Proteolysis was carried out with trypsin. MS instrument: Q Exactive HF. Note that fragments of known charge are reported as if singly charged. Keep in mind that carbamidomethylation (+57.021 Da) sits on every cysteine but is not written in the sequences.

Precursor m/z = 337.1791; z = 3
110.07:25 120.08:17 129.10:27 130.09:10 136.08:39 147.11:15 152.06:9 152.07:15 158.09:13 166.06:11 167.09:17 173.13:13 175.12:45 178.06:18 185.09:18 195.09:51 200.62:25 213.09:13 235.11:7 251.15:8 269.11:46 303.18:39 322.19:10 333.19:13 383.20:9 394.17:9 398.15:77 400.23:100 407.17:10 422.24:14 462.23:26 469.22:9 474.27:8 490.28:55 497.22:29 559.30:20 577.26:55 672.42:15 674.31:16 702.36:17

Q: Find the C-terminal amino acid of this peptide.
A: The residue is arginine (R).

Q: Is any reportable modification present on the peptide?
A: No reportable modification.

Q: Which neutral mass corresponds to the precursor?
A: 1008.515 Da. Working: subtract the proton mass 1.00728 from the m/z, then multiply by 3.

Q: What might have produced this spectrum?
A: {"IGHPDPAFR": "98%"}

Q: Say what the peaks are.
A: immonium H at 110.07, immonium F at 120.08, y1-NH3 at 158.09, y1 at 175.12, y2 at 322.19, y4 at 490.28, y6 at 702.36

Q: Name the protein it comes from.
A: Mitochondrial intermediate peptidase (Mipep, A6H611), residues 125 to 133.

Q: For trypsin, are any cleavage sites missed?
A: No.